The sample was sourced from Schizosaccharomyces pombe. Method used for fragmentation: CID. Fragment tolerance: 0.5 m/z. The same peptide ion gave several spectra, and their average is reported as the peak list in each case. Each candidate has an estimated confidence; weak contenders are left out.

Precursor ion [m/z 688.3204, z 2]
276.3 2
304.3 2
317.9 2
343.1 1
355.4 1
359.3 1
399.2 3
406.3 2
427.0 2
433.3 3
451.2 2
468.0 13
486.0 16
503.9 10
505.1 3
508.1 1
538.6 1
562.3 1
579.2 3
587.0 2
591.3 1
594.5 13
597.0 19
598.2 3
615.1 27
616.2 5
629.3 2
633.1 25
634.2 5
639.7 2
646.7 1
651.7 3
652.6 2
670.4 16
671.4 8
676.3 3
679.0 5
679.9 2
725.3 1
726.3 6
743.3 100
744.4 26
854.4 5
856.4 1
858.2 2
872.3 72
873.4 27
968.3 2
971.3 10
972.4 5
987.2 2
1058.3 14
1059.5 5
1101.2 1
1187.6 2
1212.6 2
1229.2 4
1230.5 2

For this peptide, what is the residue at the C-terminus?
The residue is lysine (K).

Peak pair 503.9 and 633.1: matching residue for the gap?
Subtraction gives 129.2, which matches the residue mass of glutamate (E) (129.0).

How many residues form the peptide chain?
Peptide length = 12 residues.

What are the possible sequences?
#1 TSESVEPQQNEK (very high, 99%)

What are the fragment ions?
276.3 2 n/a
304.3 2 n/a
317.9 2 n/a
343.1 1 n/a
355.4 1 n/a
359.3 1 n/a
399.2 3 n/a
406.3 2 n/a
427.0 2 n/a
433.3 3 n/a
451.2 2 n/a
468.0 13 n/a
486.0 16 b5-H2O or y8++
503.9 10 b5
505.1 3 n/a
508.1 1 n/a
538.6 1 n/a
562.3 1 n/a
579.2 3 n/a
587.0 2 n/a
591.3 1 n/a
594.5 13 y10++
597.0 19 n/a
598.2 3 n/a
615.1 27 b6-H2O
616.2 5 b6-H2O iso1
629.3 2 n/a
633.1 25 b6
634.2 5 b6 iso1
639.7 2 n/a
646.7 1 n/a
651.7 3 n/a
652.6 2 n/a
670.4 16 n/a
671.4 8 n/a
676.3 3 n/a
679.0 5 n/a
679.9 2 n/a
725.3 1 n/a
726.3 6 y6-NH3
743.3 100 y6
744.4 26 y6 iso1
854.4 5 y7-H2O
856.4 1 n/a
858.2 2 b8
872.3 72 y7
873.4 27 y7 iso1
968.3 2 b9-H2O
971.3 10 y8
972.4 5 y8 iso1
987.2 2 n/a
1058.3 14 y9
1059.5 5 y9 iso1
1101.2 1 n/a
1187.6 2 n/a
1212.6 2 n/a
1229.2 4 b11
1230.5 2 n/a

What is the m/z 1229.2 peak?
m/z 1229.2, ion b11, the first 11 residues (TSESVEPQQNE), charge 1+.

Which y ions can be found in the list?
y6, y7, y8, y9 and y10.

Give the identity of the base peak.
The peak at m/z 743.3 is the ion y6, which here means the last 6 residues (PQQNEK), charge 1+.

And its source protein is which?
Uncharacterized protein tam8 (tam8, G2TRQ2), residues 4 to 15.